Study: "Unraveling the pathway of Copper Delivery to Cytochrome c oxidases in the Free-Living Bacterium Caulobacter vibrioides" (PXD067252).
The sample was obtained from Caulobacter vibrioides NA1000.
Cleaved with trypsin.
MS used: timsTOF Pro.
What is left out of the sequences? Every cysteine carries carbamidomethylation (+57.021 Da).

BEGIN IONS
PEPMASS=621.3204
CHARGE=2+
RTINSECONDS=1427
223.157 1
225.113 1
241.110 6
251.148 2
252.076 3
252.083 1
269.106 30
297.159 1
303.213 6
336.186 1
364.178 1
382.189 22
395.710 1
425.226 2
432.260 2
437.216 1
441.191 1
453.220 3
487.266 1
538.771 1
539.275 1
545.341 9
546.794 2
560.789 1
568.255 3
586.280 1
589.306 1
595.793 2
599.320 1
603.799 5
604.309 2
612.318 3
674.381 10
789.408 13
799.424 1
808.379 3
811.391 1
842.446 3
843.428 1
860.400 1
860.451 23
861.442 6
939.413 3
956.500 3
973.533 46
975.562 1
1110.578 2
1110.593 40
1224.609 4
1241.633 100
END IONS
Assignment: MHLADELEKR (confidence 0.99)
Mods: none
Calculated mass: 1240.6234 Da
Error: +2.3 ppm
Share of listed intensity explained: 88%
Bond coverage: 8 of 9
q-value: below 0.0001
Organism: Caulobacter vibrioides
Neutral mass: 1240.626 Da
Fragment annotation: internal HL-CO (223.157) | a2 (241.110) | internal HL (251.148) | b2 (269.106) | y2 (303.213) | b3-H2O (364.178) | b3 (382.189) | y3 (432.260) | internal HLAD (437.216) | b4 (453.220) | y8++ (487.266) | y4 (545.341) | y9-H2O++ (546.794) | b5 (568.255) | parent-H2O++ (612.318) | y5 (674.381) | y6 (789.408) | y7-H2O (842.446) | y7-NH3 (843.428) | y7 (860.451) | b8 (939.413) | y8-NH3 (956.500) | y8 (973.533) | y9 (1110.593) | parent (1241.633)